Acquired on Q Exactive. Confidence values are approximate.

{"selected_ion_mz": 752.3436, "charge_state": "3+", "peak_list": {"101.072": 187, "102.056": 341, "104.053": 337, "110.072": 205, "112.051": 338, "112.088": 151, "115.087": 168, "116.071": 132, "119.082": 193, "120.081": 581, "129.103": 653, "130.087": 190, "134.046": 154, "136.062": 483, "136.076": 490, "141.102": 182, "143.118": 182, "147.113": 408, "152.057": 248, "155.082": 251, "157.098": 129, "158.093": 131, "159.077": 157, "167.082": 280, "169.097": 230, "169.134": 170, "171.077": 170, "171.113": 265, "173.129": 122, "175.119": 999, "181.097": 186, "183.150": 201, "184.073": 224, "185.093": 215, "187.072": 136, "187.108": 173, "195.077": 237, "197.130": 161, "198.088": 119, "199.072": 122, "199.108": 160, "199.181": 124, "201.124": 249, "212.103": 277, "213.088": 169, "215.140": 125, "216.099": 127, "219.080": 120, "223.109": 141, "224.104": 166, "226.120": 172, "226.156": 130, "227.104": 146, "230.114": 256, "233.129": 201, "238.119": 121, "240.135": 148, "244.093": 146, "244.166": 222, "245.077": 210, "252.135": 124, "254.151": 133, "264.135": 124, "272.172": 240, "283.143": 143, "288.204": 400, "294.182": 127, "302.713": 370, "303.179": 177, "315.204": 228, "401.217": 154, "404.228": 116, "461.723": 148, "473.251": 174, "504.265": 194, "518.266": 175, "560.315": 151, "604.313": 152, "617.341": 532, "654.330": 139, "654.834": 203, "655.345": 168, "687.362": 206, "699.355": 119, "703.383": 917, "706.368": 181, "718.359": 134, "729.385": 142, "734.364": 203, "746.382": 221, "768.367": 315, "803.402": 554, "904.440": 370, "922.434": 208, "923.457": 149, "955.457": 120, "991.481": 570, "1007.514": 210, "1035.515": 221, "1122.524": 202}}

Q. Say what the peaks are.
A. Imm-Q (101.072), Imm-E (102.056), Imm-M (104.053), Imm-R-17 (112.088), y1-17 (158.093), y1 (175.119), b2-18 (212.103), b2-17 (213.088), b2 (230.114), internal-GEG (244.093), y3 (303.179), b9-98(2+) (461.723), b4 (473.251), b10-98(2+) (518.266), y6 (560.315), y7 (617.341), y8 (746.382), b7-98 (768.367), y9 (803.402), b9-98 (922.434), y11 (991.481), b10-98 (1035.515), y12 (1122.524)

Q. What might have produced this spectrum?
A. TQSRPES(+79.97)PGLMSTGEGSGIAGR
How sure: confident, 99%

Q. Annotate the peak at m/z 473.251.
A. Ion b4 is the peak at m/z 473.251: the first 4 residues (TQSR), charge 1+.

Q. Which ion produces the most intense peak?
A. The ion y1 accounts for m/z 175.119: the last residue (R), charge 1+.

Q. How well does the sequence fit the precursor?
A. Calculated m/z 752.3423 implies an error of +1.8 ppm.